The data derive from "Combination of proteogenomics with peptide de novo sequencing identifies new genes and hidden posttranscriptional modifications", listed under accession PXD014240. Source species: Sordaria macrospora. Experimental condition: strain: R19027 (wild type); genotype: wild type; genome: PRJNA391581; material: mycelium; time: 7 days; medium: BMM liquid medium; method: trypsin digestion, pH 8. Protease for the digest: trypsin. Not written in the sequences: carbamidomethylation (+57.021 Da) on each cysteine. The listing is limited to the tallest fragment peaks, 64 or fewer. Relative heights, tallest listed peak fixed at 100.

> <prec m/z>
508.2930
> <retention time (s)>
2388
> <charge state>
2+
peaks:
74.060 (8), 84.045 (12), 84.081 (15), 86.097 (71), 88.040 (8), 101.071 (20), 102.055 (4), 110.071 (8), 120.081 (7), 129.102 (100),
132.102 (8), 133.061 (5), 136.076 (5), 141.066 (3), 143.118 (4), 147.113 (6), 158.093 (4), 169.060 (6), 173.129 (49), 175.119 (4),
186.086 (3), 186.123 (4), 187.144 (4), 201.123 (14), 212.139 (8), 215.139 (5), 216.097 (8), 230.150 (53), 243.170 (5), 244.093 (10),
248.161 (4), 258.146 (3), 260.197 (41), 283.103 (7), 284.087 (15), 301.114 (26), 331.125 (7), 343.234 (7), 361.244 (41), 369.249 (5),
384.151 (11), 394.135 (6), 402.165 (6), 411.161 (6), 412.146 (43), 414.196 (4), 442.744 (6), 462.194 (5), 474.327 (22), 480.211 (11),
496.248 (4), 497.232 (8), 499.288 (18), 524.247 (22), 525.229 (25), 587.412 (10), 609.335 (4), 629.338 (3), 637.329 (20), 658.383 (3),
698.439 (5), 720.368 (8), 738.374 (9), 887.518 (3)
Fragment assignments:
| m/z | ion |
|---|---|
| 132.102 | y1 +L |
| 260.197 | y2 +K |
| 361.244 | y3 +T |
| 474.327 | y4 +I |
| 587.412 | y5 +L |
| 887.518 | y8 +GDQ |
| 186.086 | b2 +QG |
| 301.114 | b3 +D |
| 442.744 | b8++ |
| 243.170 | y2-NH3 |
| 343.234 | y3-H2O |
| 698.439 | y6-NH3 |
| 169.060 | b2-NH3 |
| 283.103 | b3-H2O |
| 284.087 | b3-NH3 |
| 411.161 | b4-H2O |
| 412.146 | b4-NH3 |
| 524.247 | b5-H2O |
| 525.229 | b5-NH3 |
| 637.329 | b6-H2O |
| 738.374 | b7-H2O |
| 101.071 | a1 |
| 158.093 | a2 |
| 499.288 | precursor-H2O++ |
| 187.144 | int IT-CO |
| 212.139 | int TK-H2O |
| 215.139 | int IT |
| 216.097 | int DQ-CO |
| 230.150 | int TK |
| 244.093 | int DQ |
| 414.196 | int GDQL |
| 74.060 | imm T |
| 84.045 | imm Q-NH3 |
| 84.081 | imm K-NH3 |
| 86.097 | imm L/I |
| 88.040 | imm D |
Plausible peptides:
- QGDQLITKL (99%)
Molecular formula: C44H78N12O15 | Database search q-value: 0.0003 | Source protein: PCI domain-containing protein (SMACR_06143, A0A8S8ZEF2) | Residues: 469-477 | Species: Sordaria macrospora | Observed mass: 1014.571 Da | Order taken from the database: none